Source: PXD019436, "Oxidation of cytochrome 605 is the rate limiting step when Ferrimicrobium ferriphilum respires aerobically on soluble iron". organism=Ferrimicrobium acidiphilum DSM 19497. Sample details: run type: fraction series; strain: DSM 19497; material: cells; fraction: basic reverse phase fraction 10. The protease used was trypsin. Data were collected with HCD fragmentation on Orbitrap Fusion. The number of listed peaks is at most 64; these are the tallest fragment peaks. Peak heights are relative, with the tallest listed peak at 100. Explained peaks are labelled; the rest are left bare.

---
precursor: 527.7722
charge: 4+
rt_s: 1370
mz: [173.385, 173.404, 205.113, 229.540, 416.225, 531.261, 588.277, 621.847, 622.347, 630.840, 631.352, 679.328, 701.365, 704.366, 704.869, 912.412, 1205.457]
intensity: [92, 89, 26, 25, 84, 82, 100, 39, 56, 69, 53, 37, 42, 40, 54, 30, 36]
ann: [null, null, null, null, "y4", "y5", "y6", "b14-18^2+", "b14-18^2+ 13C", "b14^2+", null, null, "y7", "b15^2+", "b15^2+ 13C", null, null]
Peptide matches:
1) SGHRPILVAGGGTGM(ox)IGDPSGR (low, 60%)
2) something unlisted (low, 40%)
Precursor neutral mass: 2107.060 Da